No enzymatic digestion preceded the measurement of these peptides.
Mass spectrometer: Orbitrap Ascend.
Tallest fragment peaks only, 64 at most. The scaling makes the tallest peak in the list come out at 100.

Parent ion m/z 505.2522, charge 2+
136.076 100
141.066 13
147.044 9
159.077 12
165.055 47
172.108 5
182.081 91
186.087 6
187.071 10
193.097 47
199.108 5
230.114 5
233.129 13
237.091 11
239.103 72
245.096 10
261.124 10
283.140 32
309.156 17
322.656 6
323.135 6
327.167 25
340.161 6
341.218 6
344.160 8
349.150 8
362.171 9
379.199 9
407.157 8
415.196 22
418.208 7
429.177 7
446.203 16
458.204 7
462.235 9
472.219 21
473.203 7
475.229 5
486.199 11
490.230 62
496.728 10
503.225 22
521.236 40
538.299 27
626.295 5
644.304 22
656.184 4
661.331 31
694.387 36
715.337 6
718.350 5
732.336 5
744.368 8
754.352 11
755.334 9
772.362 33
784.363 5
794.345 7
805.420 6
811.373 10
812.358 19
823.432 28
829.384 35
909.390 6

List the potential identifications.
GEEGVSRIY
Match confidence: 99%

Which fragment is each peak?
136.076 (imm(Y)), 159.077 (a2), 182.081 (y1), 187.071 (b2), 538.299 (y4), 694.387 (y6), 715.337 (b7), 805.420 (y7-H2O), 823.432 (y7)
Likely also present: YPTQPGQGY/2 at m/z 505.73, with 239.103 (y2), 261.124 (b2), 362.171 (b3), 490.230 (b4), 521.236 (y5), 644.304 (b6), 772.362 (b7), 829.384 (b8)